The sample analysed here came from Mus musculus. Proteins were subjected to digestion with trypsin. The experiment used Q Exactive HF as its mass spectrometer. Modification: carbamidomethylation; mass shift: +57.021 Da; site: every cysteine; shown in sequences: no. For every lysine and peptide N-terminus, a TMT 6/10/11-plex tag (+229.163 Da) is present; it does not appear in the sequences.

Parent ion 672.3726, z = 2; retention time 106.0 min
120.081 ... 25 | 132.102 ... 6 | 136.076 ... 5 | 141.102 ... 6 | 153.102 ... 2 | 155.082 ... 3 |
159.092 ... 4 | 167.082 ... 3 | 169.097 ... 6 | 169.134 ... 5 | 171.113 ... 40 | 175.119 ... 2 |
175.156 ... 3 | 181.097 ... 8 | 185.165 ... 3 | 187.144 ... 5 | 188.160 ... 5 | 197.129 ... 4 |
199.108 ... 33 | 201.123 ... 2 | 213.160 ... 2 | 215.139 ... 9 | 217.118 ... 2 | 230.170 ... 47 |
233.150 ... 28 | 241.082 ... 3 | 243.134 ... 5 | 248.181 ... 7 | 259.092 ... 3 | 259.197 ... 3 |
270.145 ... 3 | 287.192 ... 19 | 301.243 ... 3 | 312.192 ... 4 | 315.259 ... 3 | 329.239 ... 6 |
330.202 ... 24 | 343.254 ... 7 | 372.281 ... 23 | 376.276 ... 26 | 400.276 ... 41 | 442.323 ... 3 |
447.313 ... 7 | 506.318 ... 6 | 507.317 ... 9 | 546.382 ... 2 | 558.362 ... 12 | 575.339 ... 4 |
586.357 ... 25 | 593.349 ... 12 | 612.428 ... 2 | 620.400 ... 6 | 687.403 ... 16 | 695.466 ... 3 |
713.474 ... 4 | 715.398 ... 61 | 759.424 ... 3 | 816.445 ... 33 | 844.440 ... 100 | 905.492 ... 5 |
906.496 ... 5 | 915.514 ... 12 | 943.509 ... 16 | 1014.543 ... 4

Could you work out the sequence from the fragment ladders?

The neutral mass is 1342.731 Da for the 2+ precursor at m/z 672.3726.

For the y series, read from the C-terminus and start from water plus a proton (19.018):
y1 132.102: +113.084 = L/I
y2 233.150: +101.048 = T
y3 330.202: +97.052 = P
Spacing between the final y ion and MH+: 1013.54 = a gap, not read here

b fragments, read from the N-terminus, starting with one proton (1.007):
b1 287.192: +286.185 = G with the terminal +229.16
b2 400.276: +113.084 = L/I
b3 586.357: +186.081 = W
b4 715.398: +129.041 = E
b5 844.440: +129.042 = E
b6 943.509: +99.069 = V
b7 1014.543: +71.034 = A
(MH+ - H2O) less the final b ion: 311.18 = a gap, not read here

Peptide matched to the spectrum: GLWEEVAPTL, computed mass 1342.734 Da. The ladders do not distinguish L from I.

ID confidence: 99%
Assigned peaks:
m/z 132.10: y1
m/z 141.10: internal AP-CO
m/z 159.09: imm W
m/z 169.10: internal AP
m/z 171.11: internal VA
m/z 181.10: internal PT-H2O
m/z 199.11: internal PT
m/z 215.14: y2-H2O
m/z 230.17: cleaved tag
m/z 233.15: y2
m/z 241.08: internal EE-H2O
m/z 259.09: internal EE
m/z 259.20: a1
m/z 270.15: internal APT
m/z 287.19: b1
m/z 312.19: y3-H2O
m/z 330.20: y3
m/z 372.28: a2
m/z 400.28: b2
m/z 558.36: a3
m/z 586.36: b3
m/z 687.40: a4
m/z 715.40: b4
m/z 816.45: a5
m/z 844.44: b5
m/z 915.51: a6
m/z 943.51: b6
m/z 1014.54: b7